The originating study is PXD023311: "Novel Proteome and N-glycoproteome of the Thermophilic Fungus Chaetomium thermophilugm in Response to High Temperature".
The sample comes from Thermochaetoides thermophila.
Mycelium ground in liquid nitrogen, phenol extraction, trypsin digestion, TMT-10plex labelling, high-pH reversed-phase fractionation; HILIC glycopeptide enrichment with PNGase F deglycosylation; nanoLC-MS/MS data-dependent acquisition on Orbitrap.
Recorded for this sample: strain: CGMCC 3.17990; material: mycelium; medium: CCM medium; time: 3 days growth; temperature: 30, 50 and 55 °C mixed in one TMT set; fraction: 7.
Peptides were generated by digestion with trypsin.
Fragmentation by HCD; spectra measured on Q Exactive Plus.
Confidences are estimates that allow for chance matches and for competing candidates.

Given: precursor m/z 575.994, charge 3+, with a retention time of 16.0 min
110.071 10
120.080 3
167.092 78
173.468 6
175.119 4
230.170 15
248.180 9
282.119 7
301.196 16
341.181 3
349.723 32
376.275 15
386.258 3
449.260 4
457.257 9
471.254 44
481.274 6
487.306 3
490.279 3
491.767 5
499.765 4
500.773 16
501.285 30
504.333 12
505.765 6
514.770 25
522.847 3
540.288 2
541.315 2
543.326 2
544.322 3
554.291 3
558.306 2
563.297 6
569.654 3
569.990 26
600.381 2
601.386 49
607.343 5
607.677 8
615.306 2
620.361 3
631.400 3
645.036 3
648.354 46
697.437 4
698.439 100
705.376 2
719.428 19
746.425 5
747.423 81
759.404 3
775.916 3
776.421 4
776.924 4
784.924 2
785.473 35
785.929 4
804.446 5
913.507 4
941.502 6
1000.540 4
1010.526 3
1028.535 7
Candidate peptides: {"[+229.1629]-GVDFVH[+57.0215]SPPQK[+229.1629]": "fairly confident"}
Mods: a TMT 6/10/11-plex tag on the N-terminus, carbamidomethylation on H6 and a TMT 6/10/11-plex tag on K11
Bond coverage: 9 of 10
Protein match: Malate dehydrogenase (CTHT_0070260, G0SHJ7)
Neutral mass: 1724.960 Da
Order taken from the database: G1-V2
Interpreted peaks: 110.07 H immonium, 120.08 F immonium, 230.17 whole tag, 282.12 int H[+57.0215]S, 301.20 y3^2, 349.72 y4^2, 376.28 y1, 386.26 b2, 471.25 b6^2, 481.27 y6-18^2, 487.31 y2-17, 490.28 y6^2, 501.29 b3, 504.33 y2, 505.77 b7-18^2, 514.77 b7^2, 554.29 b8-18^2, 563.30 b8^2, 569.99 prec-18^3, 601.39 y3, 620.36 a4, 648.35 b4, 698.44 y4, 719.43 a5, 747.42 b5, 785.47 y5, 913.51 a6, 941.50 b6, 1000.54 a7, 1010.53 b7-18, 1028.54 b7